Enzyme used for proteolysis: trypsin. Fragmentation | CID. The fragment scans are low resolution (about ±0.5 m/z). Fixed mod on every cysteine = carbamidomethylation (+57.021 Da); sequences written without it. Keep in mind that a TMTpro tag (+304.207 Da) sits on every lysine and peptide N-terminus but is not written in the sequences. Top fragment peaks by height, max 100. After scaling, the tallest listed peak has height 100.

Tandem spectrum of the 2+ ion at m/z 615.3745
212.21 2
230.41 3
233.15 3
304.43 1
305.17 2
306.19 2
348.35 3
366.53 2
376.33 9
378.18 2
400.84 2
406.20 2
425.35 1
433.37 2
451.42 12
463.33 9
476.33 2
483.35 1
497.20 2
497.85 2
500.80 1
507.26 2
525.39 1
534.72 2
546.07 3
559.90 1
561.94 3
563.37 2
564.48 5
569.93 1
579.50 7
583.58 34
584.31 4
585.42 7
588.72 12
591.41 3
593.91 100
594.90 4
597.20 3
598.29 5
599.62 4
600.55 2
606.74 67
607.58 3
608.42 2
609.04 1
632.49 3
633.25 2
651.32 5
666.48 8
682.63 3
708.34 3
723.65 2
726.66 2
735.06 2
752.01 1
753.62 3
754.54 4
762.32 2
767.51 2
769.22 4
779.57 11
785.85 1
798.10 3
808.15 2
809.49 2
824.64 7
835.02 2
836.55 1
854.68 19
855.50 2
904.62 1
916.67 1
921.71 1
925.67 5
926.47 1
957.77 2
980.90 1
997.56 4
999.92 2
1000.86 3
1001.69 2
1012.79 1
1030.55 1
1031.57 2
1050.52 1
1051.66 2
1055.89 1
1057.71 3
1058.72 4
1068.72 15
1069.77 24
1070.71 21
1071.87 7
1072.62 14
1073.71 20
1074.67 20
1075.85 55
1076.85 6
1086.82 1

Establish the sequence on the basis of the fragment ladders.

At charge 2+, a precursor m/z of 615.3745 gives a neutral mass of 1228.734 Da.

y ions in order from the C-terminus, measured from water plus a proton (19.018):
y1 451.42: +432.40 = K(+304.21)
y? 579.50: +128.08 = a gap that fits Q, or A + G (order open)
y? 666.48: +86.98 = S
y? 854.68: +188.20 = a gap that fits G + M, or S + T (order open)
The last y ion falls 375.06 short of MH+, which corresponds to A with the terminal +304.21

b ladder, read from the N-terminal end, beginning with a proton (1.007):
b1 376.33: +375.32 = A with the terminal +304.21
b2 463.33: +87.00 = S
b3 564.48: +101.15 = T
b4 651.32: +86.84 = S
b5 708.34: +57.02 = G
b6 779.57: +71.23 = A
What remains between the final b ion and the whole peptide (MH+, less water)? 432.16 = K(+304.21)

With a calculated mass of 1228.727 Da, ASTSGAK is the matched peptide.

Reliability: 98%
Matched peaks: a1 (348.35), b1 (376.33), y1-H2O (433.37), y1 (451.42), b2 (463.33), b3 (564.48), y3 (579.50), precursor-H2O²⁺ (606.74), b4 (651.32), y4 (666.48), b5 (708.34), b6 (779.57), y6 (854.68), y6 isotope (855.50)